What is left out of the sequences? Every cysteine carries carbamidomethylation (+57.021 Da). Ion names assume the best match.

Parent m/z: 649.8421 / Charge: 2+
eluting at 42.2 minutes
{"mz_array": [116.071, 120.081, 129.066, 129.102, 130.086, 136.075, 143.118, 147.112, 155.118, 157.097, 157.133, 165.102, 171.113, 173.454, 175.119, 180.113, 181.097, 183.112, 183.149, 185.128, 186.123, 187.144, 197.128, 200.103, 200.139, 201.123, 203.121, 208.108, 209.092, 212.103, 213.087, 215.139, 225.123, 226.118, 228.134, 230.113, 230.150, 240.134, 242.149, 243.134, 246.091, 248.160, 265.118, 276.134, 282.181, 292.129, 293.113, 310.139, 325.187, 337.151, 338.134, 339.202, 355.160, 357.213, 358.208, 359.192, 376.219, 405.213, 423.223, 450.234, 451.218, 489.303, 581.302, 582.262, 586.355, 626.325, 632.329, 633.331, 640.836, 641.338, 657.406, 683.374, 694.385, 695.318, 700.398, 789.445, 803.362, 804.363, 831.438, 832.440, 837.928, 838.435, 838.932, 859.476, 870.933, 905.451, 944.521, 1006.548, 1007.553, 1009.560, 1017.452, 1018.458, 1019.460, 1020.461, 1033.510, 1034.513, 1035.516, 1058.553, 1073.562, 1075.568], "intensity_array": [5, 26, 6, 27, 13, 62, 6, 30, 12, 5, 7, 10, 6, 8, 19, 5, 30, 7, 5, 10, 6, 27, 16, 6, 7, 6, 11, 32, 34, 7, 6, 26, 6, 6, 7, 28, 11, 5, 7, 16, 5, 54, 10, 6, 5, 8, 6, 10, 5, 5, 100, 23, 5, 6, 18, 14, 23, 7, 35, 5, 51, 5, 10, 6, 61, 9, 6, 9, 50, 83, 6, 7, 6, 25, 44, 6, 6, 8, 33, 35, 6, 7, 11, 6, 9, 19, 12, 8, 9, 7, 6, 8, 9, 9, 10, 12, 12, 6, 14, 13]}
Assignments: 129.102 (y1-H2O) | 130.086 (y1-NH3) | 147.112 (y1) | 208.108 (b2-H2O) | 209.092 (b2-NH3) | 212.103 (internal NP) | 215.139 (internal EL-CO) | 225.123 (internal EL-H2O) | 226.118 (b2) | 230.113 (internal QT) | 230.150 (y2-H2O) | 242.149 (internal LQ) | 243.134 (internal EL) | 246.091 (internal MN) | 248.160 (y2) | 325.187 (internal NPL) | 337.151 (b3-H2O) | 338.134 (b3-NH3) | 339.202 (internal PLQ) | 355.160 (b3) | 358.208 (y3-H2O) | 359.192 (y3-NH3) | 376.219 (y3) | 450.234 (b4-H2O) | 451.218 (b4-NH3) | 489.303 (y4) | 582.262 (b5-NH3) | 586.355 (y5) | 640.836 (precursor-H2O(2+)) | 683.374 (y6-NH3) | 695.318 (b6-H2O) | 700.398 (y6) | 831.438 (y7) | 832.440 (y7+i) | 905.451 (b8-H2O) | 944.521 (y8) | 1033.510 (b9-H2O) | 1034.513 (b9-H2O+i) | 1035.516 (b9-H2O+2i) | 1073.562 (y9)
Match: QPELMNPLQTK
Reliability: almost certain
Could also be: none found
Molecular formula: C56H95N15O18S; Precursor mass error: -0.3 ppm; Bond coverage: 9 of 10; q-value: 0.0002

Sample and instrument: The proteins underwent trypsin digestion. The spectra come from Orbitrap Fusion, and fragmentation was by HCD.